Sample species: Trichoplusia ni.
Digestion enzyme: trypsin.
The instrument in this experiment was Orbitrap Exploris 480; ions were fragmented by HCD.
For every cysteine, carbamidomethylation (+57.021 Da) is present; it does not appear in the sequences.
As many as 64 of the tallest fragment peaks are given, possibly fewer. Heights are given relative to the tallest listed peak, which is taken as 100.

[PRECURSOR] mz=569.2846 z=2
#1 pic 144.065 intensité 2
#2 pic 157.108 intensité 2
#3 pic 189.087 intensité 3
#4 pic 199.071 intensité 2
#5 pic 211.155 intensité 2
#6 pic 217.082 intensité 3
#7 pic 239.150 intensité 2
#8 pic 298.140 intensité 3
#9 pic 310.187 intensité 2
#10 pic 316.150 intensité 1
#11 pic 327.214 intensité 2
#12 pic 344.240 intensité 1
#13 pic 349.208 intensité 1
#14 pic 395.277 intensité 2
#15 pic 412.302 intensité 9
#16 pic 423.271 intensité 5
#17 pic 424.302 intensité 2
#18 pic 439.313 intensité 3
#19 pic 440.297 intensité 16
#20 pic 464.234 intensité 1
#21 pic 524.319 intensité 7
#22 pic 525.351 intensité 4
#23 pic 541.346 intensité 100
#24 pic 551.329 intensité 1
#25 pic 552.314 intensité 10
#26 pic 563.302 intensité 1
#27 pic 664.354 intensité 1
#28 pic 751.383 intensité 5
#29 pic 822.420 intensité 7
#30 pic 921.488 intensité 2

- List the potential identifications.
  DTVASTVDTTK
Estimated confidence: 99%

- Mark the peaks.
  349.208 → y3
464.234 → y4
563.302 → y5
664.354 → y6
751.383 → y7
822.420 → y8
921.488 → y9
217.082 → b2
316.150 → b3
199.071 → b2-H2O
298.140 → b3-H2O
189.087 → a2